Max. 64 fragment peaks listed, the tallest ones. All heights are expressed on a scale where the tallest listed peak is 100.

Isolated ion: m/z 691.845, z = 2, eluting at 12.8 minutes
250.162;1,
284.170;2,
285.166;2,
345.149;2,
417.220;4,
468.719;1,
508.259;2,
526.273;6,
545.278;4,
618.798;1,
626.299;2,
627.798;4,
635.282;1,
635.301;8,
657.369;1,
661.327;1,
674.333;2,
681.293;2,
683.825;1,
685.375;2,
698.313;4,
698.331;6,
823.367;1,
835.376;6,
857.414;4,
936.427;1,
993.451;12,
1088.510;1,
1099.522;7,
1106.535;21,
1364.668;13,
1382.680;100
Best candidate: IYLGTHGDNGAHK
Certainty: confident, 99%
Matched intensity: 81%
Bond coverage: 9 of 12
Order not fixed by the main ion series: G7-D8, N9-A11
Labelled peaks: y2 = 284.170 | y9 2+ = 468.719 | y5 = 526.273 | b12 2+ = 618.798 | y12-H2O 2+ = 626.299 | y12 2+ = 635.301 | a6 = 657.369 | y7-NH3 = 681.293 | b6 = 685.375 | y7 = 698.313 | y8 = 835.376 | b8 = 857.414 | y9 = 936.427 | y10 = 993.451 | y11-H2O = 1088.510 | b11 = 1099.522 | y11 = 1106.535 | precursor = 1382.680

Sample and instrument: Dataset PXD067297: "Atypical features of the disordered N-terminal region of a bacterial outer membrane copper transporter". Sampled organism(s): Caulobacter vibrioides NA1000. Proteolytic enzyme: trypsin. Instrument | timsTOF Pro.